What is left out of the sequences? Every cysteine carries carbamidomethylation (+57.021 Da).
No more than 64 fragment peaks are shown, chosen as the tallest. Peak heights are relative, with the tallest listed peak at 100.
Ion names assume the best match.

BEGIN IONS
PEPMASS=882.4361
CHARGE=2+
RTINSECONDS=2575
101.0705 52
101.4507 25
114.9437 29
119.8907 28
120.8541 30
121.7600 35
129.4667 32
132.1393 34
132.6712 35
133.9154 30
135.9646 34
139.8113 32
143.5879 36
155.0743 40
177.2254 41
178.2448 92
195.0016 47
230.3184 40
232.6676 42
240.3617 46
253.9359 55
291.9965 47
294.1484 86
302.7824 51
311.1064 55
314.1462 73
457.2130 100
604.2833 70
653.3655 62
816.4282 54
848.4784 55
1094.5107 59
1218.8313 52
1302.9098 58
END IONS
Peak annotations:
* 294.1484 = y2
* 457.2130 = y3
* 604.2833 = y4
* 816.4282 = y6
* 1094.5107 = y8
* 653.3655 = y5-CH4SO
* 314.1462 = int. AQN
* 101.0705 = Q immonium
Best hit: IAQNATADYVLFYM(ox)K, probability 90%
Chemical formula: C81H122N18O24S; Theoretical neutral mass: 1762.8600 Da; Error: -1.3 ppm; Species: Prevotella intermedia; Residues the ladder does not order: I1-A7, D8-Y9, V10-L11, M14-K15

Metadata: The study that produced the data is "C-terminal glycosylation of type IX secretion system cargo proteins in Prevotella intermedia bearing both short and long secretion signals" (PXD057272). Derived from Prevotella intermedia ATCC 25611 = DSM 20706. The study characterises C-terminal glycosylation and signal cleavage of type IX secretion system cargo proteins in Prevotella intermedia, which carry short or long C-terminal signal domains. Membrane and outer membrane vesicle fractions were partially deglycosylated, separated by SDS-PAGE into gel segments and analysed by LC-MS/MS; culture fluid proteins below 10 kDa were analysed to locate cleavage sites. The sample: strain: ATCC 25611; medium: brain-heart infusion and tryptic soy broth with hemin, vitamin K and cysteine; time: 24 h growth. Digestion: trypsin. Which instrument? Orbitrap Fusion Lumos.